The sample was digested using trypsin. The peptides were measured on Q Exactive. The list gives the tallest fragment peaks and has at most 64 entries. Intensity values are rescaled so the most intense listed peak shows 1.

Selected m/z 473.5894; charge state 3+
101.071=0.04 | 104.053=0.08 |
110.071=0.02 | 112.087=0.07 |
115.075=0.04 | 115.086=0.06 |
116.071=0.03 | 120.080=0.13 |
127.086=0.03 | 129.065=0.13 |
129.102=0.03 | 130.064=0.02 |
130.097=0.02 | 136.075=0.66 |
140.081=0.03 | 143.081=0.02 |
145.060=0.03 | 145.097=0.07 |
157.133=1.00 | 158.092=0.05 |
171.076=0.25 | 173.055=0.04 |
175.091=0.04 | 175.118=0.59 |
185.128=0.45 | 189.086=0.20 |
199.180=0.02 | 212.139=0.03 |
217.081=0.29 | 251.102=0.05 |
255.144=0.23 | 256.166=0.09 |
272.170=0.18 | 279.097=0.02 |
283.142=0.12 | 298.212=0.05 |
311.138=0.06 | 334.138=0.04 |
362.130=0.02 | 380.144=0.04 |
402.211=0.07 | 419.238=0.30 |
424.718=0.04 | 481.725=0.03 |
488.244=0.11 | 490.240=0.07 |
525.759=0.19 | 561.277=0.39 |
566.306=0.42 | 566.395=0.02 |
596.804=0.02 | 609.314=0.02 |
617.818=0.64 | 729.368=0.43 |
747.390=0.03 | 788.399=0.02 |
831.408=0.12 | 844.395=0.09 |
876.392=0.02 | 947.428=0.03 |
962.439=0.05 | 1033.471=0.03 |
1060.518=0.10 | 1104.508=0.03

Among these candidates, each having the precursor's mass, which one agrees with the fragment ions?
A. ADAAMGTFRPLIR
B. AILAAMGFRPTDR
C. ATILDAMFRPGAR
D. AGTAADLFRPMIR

Candidate B, AILAAMGFRPTDR.

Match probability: 0.99
Peak labels:
m/z 157.133: a2
m/z 617.818: y11^2
m/z 175.118: y1
m/z 185.128: b2
m/z 561.277: y10^2
m/z 525.759: y9^2
m/z 120.080: imm F
m/z 831.408: y7-NH3
m/z 488.244: y4
m/z 256.166: internal LAA
m/z 104.053: imm M
m/z 112.087: imm R-NH3
m/z 490.240: y8^2
m/z 115.086: internal AA-CO
m/z 298.212: b3
m/z 962.439: y8-NH3
m/z 158.092: y1-NH3
m/z 424.718: y7^2
m/z 481.725: y8-NH3^2
m/z 143.081: internal AA
Probably mixed in: TDYFFPR, 2+, precursor 473.23. Ions: b2 217.081, y2 272.170, b3 380.144, y3 419.238, y4 566.306, y5 729.368, y6 844.395